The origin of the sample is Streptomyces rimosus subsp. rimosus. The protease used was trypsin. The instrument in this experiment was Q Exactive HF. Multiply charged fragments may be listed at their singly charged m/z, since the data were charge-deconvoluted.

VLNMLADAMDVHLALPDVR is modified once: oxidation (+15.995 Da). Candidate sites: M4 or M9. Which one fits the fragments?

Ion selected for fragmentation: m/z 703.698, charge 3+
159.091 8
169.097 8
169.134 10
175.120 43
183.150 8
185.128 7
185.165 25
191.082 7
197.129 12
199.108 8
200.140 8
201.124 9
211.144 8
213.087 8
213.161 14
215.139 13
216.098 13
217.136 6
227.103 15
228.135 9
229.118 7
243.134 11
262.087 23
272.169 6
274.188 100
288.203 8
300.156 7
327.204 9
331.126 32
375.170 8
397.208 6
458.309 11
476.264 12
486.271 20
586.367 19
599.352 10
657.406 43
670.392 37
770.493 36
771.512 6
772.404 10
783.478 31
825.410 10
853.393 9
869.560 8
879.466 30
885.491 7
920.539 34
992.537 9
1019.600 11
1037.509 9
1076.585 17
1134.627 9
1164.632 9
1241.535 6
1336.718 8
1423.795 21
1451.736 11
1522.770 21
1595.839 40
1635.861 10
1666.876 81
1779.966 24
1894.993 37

M4 accounts for y13 at 1451.736, y14 at 1522.770 and y15 at 1635.861, which M9 cannot do. The modification resides on M4; written in full, VLNM[Oxidation]LADAMDVHLALPDVR.

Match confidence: 99%
Assigned peaks: 175.120 (y1); 185.165 (a2); 213.161 (b2); 274.188 (y2); 300.156 (internal LAD); 327.204 (b3); 375.170 (internal LNM[Oxidation]); 397.208 (internal ALPD); 486.271 (y4); 599.352 (y5); 670.392 (y6); 783.478 (y7); 920.539 (y8); 1019.600 (y9); 1134.627 (y10); 1336.718 (y12); 1451.736 (y13); 1522.770 (y14); 1635.861 (y15)